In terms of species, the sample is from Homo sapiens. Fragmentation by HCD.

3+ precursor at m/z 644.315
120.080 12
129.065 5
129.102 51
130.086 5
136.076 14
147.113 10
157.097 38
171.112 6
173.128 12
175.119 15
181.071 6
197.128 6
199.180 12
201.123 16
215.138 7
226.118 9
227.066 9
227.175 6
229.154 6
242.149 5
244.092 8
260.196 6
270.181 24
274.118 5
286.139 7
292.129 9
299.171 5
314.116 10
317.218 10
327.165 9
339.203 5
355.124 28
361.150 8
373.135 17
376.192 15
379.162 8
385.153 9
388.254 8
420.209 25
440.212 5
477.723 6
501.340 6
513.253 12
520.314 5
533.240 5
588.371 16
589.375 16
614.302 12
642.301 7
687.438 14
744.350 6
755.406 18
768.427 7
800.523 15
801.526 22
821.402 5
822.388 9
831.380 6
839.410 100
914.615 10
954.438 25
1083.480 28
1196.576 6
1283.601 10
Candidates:
1. [Carbamyl]-LLSSGFSLEDPQTHSNR	99%
PTMs: carbamylation on the N-terminus
Elemental formula: C81H127N25O30
Calculated monoisotopic mass: 1929.9181 Da
Intensity explained: 58%
Bond coverage: 11 of 16
Organism: Homo sapiens
Measured neutral mass: 1929.923 Da
Order not shown by the fragments: G5-F6, S7-L8, P11-Q12, S15-N16
Ions assigned: 175.119 = y1, 376.192 = y3, 513.253 = y4, 614.302 = y5, 839.410 = y7, 420.209 = y7++, 954.438 = y8, 477.723 = y8++, 1083.480 = y9, 1283.601 = y11, 642.301 = y11++, 744.350 = y13++, 831.380 = y15++, 157.097 = b1, 270.181 = b2, 821.402 = y7-H2O, 822.388 = y7-NH3, 533.240 = y9-H2O++, 339.203 = b3-H2O, 129.102 = a1, 173.128 = internal LS-CO, 201.123 = internal LS, 226.118 = internal PQ, 274.118 = internal SGF-H2O, 292.129 = internal SGF, 327.165 = internal PQT, 379.162 = internal SSGF, 120.080 = immonium F